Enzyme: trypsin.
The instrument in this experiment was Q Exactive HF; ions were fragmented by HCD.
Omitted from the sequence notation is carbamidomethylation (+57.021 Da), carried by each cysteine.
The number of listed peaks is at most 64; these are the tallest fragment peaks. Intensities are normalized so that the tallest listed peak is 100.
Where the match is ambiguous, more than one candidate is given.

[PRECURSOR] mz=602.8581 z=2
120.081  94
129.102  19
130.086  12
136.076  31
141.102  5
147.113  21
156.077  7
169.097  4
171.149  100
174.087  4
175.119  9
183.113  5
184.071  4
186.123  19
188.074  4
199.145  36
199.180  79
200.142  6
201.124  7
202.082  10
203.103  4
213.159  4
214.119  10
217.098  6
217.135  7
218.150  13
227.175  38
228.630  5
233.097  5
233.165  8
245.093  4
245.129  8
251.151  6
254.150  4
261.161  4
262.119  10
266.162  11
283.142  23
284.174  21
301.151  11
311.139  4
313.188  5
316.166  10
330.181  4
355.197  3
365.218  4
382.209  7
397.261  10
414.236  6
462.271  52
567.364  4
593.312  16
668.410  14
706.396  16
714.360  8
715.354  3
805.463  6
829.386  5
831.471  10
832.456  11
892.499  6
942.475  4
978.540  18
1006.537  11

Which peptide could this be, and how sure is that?
ILFYTGILHK, 99%

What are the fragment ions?
120.08 [imm F]; 199.18 [a2]; 227.18 [b2]; 136.08 [imm Y]; 147.11 [y1]; 284.17 [y2]; 129.10 [y1-H2O]; 978.54 [y8]; 668.41 [y6]; 130.09 [y1-NH3]; 266.16 [y2-H2O]; 397.26 [y3]; 831.47 [y7]; 567.36 [y5]
Apparently also in the isolation window: VVNSVIMPFAK, 2+, precursor 602.84. Ions: 199.15 [b2]; 218.15 [y2]; 313.19 [b3]; 365.22 [y3]; 462.27 [y4]; 593.31 [y5]; 706.40 [y6]; 805.46 [y7]; 892.50 [y8]; 1006.54 [y9]